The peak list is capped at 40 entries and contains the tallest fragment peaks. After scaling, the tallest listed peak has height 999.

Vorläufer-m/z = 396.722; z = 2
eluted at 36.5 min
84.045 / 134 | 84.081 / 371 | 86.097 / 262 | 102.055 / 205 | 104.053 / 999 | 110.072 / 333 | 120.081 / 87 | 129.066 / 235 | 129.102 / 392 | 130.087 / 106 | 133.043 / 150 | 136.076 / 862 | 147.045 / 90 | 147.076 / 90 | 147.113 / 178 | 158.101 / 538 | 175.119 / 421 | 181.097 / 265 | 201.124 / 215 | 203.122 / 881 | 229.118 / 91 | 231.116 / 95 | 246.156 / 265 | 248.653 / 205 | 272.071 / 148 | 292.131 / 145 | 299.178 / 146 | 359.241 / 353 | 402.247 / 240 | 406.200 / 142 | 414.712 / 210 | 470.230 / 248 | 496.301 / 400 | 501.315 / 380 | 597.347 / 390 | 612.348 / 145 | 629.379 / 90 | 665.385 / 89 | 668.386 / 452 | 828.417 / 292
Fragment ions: 84.045 [immonium Q-NH3], 136.076 [immonium Y], 175.119 [y1], 246.156 [y2], 292.131 [b2], 402.247 [y4], 501.315 [y5], 612.348 [y6-NH3], 629.379 [y6]
Top candidate: YQVGVAR - high
Modified residues: none
Elemental formula: C35H57N11O10
Monoisotopic mass: 791.4290 Da
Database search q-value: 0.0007
Observed mass: 791.429 Da
Order not shown by the fragments: G4-V5
Looks chimeric with: MVEC(cam)ATHLAR (3+), giving 231.116 [b2], 359.241 [y3], 496.301 [y4], 597.347 [y5], 668.386 [y6], 828.417 [y7]

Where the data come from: The biological material was derived from Bombyx mori. The sample: material: whole animal; time: pupa, day 3 post-pupation; stage: pupa. Digest: trypsin. Mass spectrometer: Orbitrap Exploris 480. Fragmentation method: HCD.